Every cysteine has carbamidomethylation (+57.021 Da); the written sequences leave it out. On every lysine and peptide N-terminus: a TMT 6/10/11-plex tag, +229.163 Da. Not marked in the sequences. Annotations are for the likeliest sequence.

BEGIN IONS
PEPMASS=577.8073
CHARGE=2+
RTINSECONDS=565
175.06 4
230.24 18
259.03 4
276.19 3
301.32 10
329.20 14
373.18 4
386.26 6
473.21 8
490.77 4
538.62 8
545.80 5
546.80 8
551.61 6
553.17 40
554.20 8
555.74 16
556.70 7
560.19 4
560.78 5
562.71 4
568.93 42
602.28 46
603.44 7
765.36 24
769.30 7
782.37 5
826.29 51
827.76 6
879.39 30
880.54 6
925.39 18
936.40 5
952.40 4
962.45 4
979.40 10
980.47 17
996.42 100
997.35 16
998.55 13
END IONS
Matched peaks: 175.06 -> y1 +R; 276.19 -> y2 +T; 553.17 -> y4 +YN; 769.30 -> y6 +SE; 826.29 -> y7 +G; 329.20 -> b1 +V; 386.26 -> b2 +G; 473.21 -> b3 +S; 602.28 -> b4 +E; 765.36 -> b5 +Y; 879.39 -> b6 +N; 980.47 -> b7 +T; 259.03 -> y2-NH3; 373.18 -> y3-NH3; 962.45 -> b7-H2O; 301.32 -> a1; 952.40 -> a7; 568.93 -> precursor-H2O^2; 554.20 -> y4 isotope; 603.44 -> b4 isotope; 880.54 -> b6 isotope
Possible sequences:
#1 VGSEYNTR | 99%
Modified residues: only the fixed ones
Chemical formula: C46[13C]4H80N13[15N]O17
Calculated monoisotopic mass: 1153.5930 Da
Cleavages seen: 7 of 7
Protein's organism: Escherichia coli
Peptide ends: one end was not made by the enzyme

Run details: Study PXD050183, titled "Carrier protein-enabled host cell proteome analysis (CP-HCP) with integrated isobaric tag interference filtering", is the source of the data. This one is from Escherichia coli. Recorded for this sample: strain: DH5-alpha; material: cell lysate digest; medium: LB broth. The digesting enzyme was trypsin. Peptides were fragmented with CID and the spectra were recorded on Orbitrap Fusion. Fragment masses are of low resolution, good to about 0.5 m/z.